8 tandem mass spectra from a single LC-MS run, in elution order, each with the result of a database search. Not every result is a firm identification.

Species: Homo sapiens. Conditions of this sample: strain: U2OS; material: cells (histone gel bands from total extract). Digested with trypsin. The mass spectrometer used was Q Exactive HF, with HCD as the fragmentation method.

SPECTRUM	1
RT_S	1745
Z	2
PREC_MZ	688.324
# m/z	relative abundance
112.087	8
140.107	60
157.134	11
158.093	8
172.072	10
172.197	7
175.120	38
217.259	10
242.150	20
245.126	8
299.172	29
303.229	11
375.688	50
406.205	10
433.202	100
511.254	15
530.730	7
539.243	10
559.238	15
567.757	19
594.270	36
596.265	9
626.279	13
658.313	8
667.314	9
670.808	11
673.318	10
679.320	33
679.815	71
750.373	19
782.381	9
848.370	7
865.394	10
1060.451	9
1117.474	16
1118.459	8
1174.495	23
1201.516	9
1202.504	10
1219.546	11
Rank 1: K[Propionyl]GGPDDRGMGSSR
Estimated confidence: about even
Runners-up: [Propionyl]-KGGPDDRGMGSSR (less likely)
Species: Homo sapiens
Fragment annotation, taking the likeliest candidate: 112.087 -> imm(R-NH3), 157.134 -> a1, 158.093 -> y1-NH3, 175.120 -> y1, 242.150 -> b2, 245.126 -> y2-NH3, 299.172 -> b3, 375.688 -> y7²⁺, 406.205 -> y4, 433.202 -> y8²⁺, 511.254 -> b5, 530.730 -> y10-NH3²⁺, 539.243 -> y10²⁺, 559.238 -> y11-NH3²⁺, 567.757 -> y11²⁺, 594.270 -> y6, 596.265 -> y12²⁺, 626.279 -> b6, 679.320 -> prec-H2O²⁺, 679.815 -> prec-NH3²⁺, 750.373 -> y7, 782.381 -> b7, 848.370 -> y8-NH3, 865.394 -> y8, 1060.451 -> y10-NH3, 1117.474 -> y11-NH3, 1174.495 -> y12-NH3

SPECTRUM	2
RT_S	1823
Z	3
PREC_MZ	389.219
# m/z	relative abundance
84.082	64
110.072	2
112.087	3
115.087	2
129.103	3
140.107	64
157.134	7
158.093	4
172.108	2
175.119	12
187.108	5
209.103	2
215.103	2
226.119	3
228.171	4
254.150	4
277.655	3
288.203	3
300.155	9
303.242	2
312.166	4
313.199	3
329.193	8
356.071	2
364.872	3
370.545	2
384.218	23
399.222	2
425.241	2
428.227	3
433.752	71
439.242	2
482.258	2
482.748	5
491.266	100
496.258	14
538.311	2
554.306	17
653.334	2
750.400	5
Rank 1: K[Propionyl]DVGRPQPGR
Estimated confidence: highly likely
Runners-up: none close
Elemental formula: C49H84N18O15
Species: Homo sapiens
Order taken from the database: G4-R5, P6-Q7, P8-G9
Fragment annotation: 112.087 -> imm(R-NH3), 157.134 -> a1, 158.093 -> y1-NH3, 175.119 -> y1, 187.108 -> internal-DV-CO, 215.103 -> internal-DV, 226.119 -> internal-PQ, 277.655 -> y5²⁺, 300.155 -> b2, 312.166 -> y3-NH3, 313.199 -> internal-VGR, 329.193 -> y3, 384.218 -> y7²⁺, 399.222 -> b3, 425.241 -> y8-NH3²⁺, 428.227 -> internal-DVGR, 433.752 -> y8²⁺, 439.242 -> y4-H2O, 482.258 -> y9-H2O²⁺, 482.748 -> y9-NH3²⁺, 491.266 -> y9²⁺, 554.306 -> y5, 750.400 -> y7-NH3

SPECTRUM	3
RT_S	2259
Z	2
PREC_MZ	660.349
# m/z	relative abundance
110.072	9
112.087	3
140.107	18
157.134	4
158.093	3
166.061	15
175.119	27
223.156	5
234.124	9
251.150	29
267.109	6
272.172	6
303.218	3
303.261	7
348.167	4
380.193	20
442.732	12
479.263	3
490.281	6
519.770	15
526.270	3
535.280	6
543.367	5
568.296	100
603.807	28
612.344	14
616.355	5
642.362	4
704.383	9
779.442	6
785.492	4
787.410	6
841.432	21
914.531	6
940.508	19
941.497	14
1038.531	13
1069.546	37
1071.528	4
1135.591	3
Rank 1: IHEVHVK[Propionyl]MDR
Estimated confidence: more likely than not
Runners-up: none close
Fragment annotation: 110.072 -> imm(H), 112.087 -> imm(R-NH3), 158.093 -> y1-NH3, 175.119 -> y1, 223.156 -> a2, 251.150 -> b2, 267.109 -> internal-HE, 380.193 -> b3, 479.263 -> b4, 526.270 -> y8-H2O²⁺, 535.280 -> y8²⁺, 603.807 -> y9²⁺, 704.383 -> y5, 841.432 -> y6, 940.508 -> y7, 1069.546 -> y8

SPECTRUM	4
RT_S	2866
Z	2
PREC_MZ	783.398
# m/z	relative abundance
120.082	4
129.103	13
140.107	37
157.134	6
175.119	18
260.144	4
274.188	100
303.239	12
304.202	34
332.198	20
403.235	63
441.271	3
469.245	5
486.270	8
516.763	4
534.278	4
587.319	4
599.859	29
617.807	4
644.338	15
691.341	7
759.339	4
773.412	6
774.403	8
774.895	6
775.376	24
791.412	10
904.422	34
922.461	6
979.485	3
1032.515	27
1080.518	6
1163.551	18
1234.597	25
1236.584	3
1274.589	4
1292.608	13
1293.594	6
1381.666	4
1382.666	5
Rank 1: K[Propionyl]FAMKEMGTPDVR
Estimated confidence: more likely than not
Runners-up: [Propionyl]-KFAMKEMGTPDVR (less likely)
Species: Homo sapiens
Fragment annotation, taking the likeliest candidate: 120.082 -> imm(F), 157.134 -> a1, 175.119 -> y1, 260.144 -> internal-MK, 274.188 -> y2, 304.202 -> a2, 332.198 -> b2, 403.235 -> b3, 469.245 -> y4-NH3, 486.270 -> y4, 516.763 -> y9²⁺, 534.278 -> b4, 587.319 -> y5, 617.807 -> y11²⁺, 644.338 -> y6, 691.341 -> y12²⁺, 773.412 -> b6-H2O, 774.403 -> prec-H2O²⁺, 774.895 -> prec-NH3²⁺, 775.376 -> y7, 791.412 -> b6, 904.422 -> y8, 922.461 -> b7, 979.485 -> b8, 1032.515 -> y9, 1080.518 -> b9, 1163.551 -> y10, 1234.597 -> y11, 1274.589 -> b11-H2O, 1292.608 -> b11, 1381.666 -> y12, 1382.666 -> y12 13C

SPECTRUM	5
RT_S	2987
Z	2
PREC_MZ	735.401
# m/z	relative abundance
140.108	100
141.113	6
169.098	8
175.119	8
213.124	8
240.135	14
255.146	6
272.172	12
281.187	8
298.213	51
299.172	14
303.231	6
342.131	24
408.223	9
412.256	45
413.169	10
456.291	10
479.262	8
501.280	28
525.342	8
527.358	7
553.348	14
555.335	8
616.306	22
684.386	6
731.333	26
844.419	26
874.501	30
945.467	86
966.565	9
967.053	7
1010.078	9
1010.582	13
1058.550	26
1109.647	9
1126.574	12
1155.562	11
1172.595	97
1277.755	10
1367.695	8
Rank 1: LK[Propionyl]NITLDDASAPR
Estimated confidence: highly likely
Runners-up: none close
Elemental formula: C63H108N18O22
Species: Homo sapiens
Order taken from the database: L1-K2, A9-A11
Fragment annotation: 169.098 -> internal-AP, 175.119 -> y1, 255.146 -> y2-NH3, 272.172 -> y2, 281.187 -> b2-NH3, 298.213 -> b2, 299.172 -> internal-K[Propionyl]N, 412.256 -> b3, 501.280 -> y5, 525.342 -> b4, 616.306 -> y6, 731.333 -> y7, 844.419 -> y8, 945.467 -> y9, 1058.550 -> y10, 1155.562 -> y11-NH3, 1172.595 -> y11

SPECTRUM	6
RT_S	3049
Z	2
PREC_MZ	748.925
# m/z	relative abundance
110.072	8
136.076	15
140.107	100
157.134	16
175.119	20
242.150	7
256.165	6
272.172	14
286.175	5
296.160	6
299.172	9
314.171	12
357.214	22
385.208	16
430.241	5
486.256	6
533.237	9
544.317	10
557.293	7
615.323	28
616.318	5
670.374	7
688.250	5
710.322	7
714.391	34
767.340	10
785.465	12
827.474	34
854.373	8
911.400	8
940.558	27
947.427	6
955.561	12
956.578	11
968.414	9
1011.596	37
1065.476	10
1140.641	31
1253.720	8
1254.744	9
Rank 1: TAK[Propionyl]EALLVANGTPR
Estimated confidence: highly likely
Runners-up: none close
Elemental formula: C65H113N19O21
Species: Homo sapiens
Order taken from the database: T1-K3, A9-N10, G11-T12
Fragment annotation: 175.119 -> y1, 256.165 -> internal-AK[Propionyl], 272.172 -> y2, 286.175 -> internal-K[Propionyl]E-CO, 296.160 -> internal-K[Propionyl]E-H2O, 314.171 -> internal-K[Propionyl]E, 357.214 -> b3, 385.208 -> internal-AK[Propionyl]E, 430.241 -> y4, 486.256 -> b4, 557.293 -> b5, 615.323 -> y6, 670.374 -> b6, 714.391 -> y7, 827.474 -> y8, 940.558 -> y9, 1011.596 -> y10, 1140.641 -> y11

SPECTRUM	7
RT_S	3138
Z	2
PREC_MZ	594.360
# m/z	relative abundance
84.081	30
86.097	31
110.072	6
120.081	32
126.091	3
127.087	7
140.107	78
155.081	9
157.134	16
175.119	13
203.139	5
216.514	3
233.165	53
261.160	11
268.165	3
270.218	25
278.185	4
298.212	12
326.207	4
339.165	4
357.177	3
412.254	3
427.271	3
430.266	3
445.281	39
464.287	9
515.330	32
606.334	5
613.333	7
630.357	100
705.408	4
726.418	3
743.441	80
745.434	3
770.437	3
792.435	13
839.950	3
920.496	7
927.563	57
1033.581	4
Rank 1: FIK[Propionyl]IDGK[Propionyl]VR
Estimated confidence: more likely than not
Runners-up: FLK[Propionyl]IDGK[Propionyl]VR (less likely)
Fragment annotation, taking the likeliest candidate: 86.097 -> imm(L/I), 120.081 -> imm(F), 175.119 -> y1, 233.165 -> a2, 261.160 -> b2, 270.218 -> internal-IK[Propionyl]-CO, 298.212 -> internal-IK[Propionyl], 357.177 -> internal-DGK[Propionyl], 427.271 -> b3-H2O, 445.281 -> b3, 464.287 -> y7²⁺, 515.330 -> y4, 613.333 -> y5-NH3, 630.357 -> y5, 726.418 -> y6-NH3, 743.441 -> y6, 927.563 -> y7

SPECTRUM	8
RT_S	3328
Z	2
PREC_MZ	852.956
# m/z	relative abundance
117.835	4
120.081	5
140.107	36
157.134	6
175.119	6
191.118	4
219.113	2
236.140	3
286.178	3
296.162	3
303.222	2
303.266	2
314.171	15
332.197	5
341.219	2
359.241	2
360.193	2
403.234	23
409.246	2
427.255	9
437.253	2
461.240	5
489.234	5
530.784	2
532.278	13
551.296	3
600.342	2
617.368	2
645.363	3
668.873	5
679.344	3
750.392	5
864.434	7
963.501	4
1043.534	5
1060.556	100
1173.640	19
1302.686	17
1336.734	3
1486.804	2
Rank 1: AFK[Propionyl]ELPVNAQNYVR
Estimated confidence: highly likely
Runners-up: none close
Elemental formula: C78H121N21O22
Species: Homo sapiens
Order taken from the database: A1-F2, A9-Q10, Y12-V13
Fragment annotation: 120.081 -> imm(F), 175.119 -> y1, 191.118 -> a2, 219.113 -> b2, 286.178 -> internal-K[Propionyl]E-CO, 296.162 -> internal-K[Propionyl]E-H2O, 314.171 -> internal-K[Propionyl]E, 332.197 -> internal-FK[Propionyl], 403.234 -> b3, 409.246 -> internal-K[Propionyl]EL-H2O, 427.255 -> internal-K[Propionyl]EL, 437.253 -> y3, 461.240 -> internal-FK[Propionyl]E, 530.784 -> y9²⁺, 532.278 -> b4, 551.296 -> y4, 617.368 -> a5, 645.363 -> b5, 750.392 -> y6, 864.434 -> y7, 963.501 -> y8, 1043.534 -> y9-NH3, 1060.556 -> y9, 1173.640 -> y10, 1302.686 -> y11, 1486.804 -> y12